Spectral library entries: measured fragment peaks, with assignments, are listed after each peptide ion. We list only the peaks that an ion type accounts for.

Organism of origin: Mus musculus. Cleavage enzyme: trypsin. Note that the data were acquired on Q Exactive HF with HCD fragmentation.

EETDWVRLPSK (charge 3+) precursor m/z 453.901
[101.1080,4] K immonium
[102.0553,31] a(1)
[129.1022,77] y(1)-H2O
[130.0863,63] y(1)-NH3
[147.1127,100] y(1)
[157.0967,4] y(3)-H2O²⁺
[159.0916,37] W immonium
[231.0979,15] a(2)
[234.1445,10] y(2)
[241.0811,22] b(2)-H2O
[300.6951,9] y(5)²⁺
[331.1977,21] y(3)
[342.1310,6] b(3)-H2O
[350.2296,19] y(6)²⁺
[434.7576,9] y(7)-NH3²⁺
[442.2546,4] int(WVR)
[443.2685,55] y(7)²⁺
[444.2785,11] y(4)
[500.7813,36] y(8)²⁺
[551.3058,36] y(9)²⁺
[557.2843,5] int(DWVR)
[600.3829,18] y(5)
[606.8216,5] y(10)-H2O²⁺
[607.3262,6] y(10)-H2O²⁺ M+1
[699.4515,26] y(6)
[885.5320,14] y(7)
[1000.5606,5] y(8)
How sure: 99%

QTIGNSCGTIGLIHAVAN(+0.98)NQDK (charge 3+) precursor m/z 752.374
[101.0713,21] a(1)
[110.0714,34] H immonium
[129.1022,100] y(1)-H2O
[130.0863,42] y(1)-NH3
[147.1126,86] y(1)
[212.1035,18] b(2)-H2O
[213.0871,19] b(2)-NH3
[230.1139,28] b(2)
[262.1405,13] y(2)
[325.1876,14] b(3)-H2O
[499.2399,12] y(9)²⁺
[504.2453,21] y(4)
[619.2717,12] y(5)
[690.3044,11] y(6)
[746.7028,15] p-NH3³⁺
[776.4170,11] y(15)²⁺
[860.4108,14] y(8)
[871.4260,11] y(17)²⁺
[928.4503,10] y(18)²⁺
[956.9678,10] y(19)²⁺
[957.4605,35] b(10)-H2O
[997.4765,25] y(9)
[1128.5464,12] b(12)-NH3
[1375.7362,18] y(13)-H2O
How sure: 95%

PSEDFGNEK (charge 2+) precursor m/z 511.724
[102.0557,10] E immonium
[129.1024,21] y(1)-H2O
[130.0864,14] y(1)-NH3
[147.1129,24] y(1)
[157.0972,28] a(2)
[185.0924,24] b(2)
[258.1440,9] y(2)-H2O
[276.1565,7] y(2)
[296.1264,9] b(3)-H2O
[332.1070,9] int(SED)
[429.1623,10] b(4)
[447.2200,20] y(4)
[594.2871,40] y(5)
[709.3167,23] y(6)
[838.3599,29] y(7)
[907.3791,11] y(8)-H2O
[925.3881,100] y(8)
How sure: 99%